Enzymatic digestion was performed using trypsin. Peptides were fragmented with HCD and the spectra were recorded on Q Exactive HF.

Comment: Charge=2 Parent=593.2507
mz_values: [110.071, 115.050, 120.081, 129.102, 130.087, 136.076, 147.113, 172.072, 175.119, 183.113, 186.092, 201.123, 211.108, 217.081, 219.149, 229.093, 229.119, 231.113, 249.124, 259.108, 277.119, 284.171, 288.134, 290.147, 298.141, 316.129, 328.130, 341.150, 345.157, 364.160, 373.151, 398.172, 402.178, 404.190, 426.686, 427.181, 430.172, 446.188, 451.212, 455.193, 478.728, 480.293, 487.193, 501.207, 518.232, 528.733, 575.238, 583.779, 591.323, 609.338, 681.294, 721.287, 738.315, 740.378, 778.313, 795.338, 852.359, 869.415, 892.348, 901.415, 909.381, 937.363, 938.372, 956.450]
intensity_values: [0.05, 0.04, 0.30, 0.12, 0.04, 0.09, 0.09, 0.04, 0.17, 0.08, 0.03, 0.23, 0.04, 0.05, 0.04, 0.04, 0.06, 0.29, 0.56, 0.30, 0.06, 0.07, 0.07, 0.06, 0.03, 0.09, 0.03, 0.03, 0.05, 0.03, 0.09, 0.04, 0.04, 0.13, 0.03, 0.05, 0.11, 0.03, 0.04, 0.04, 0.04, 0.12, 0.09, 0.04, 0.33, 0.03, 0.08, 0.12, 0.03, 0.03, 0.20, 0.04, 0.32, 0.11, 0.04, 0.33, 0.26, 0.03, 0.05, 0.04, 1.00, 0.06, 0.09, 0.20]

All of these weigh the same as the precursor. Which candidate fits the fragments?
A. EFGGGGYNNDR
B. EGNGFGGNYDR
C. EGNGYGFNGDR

A = EFGGGGYNNDR.

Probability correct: 99%
Matched peaks: {"y9": 909.381, "a2": 249.124, "y4": 518.232, "y7": 795.338, "y6": 738.315, "imm(F)": 120.081, "b2-H2O": 259.108, "y8": 852.359, "y5": 681.294, "y1": 175.119, "y3": 404.190, "b5-H2O": 430.172, "imm(Y)": 136.076, "b3-H2O": 316.129, "b6-H2O": 487.193, "b4-H2O": 373.151, "y2": 290.147, "b2": 277.119, "y9-NH3": 892.348, "y4-NH3": 501.207, "y9 2+": 455.193, "internal-NN": 229.093, "internal-GG": 115.050, "y7 2+": 398.172, "y7-NH3": 778.313, "internal-GGG": 172.072, "y6-NH3": 721.287, "y5 2+": 341.150, "y9-H2O 2+": 446.188, "y8 2+": 426.686, "y10 2+": 528.733}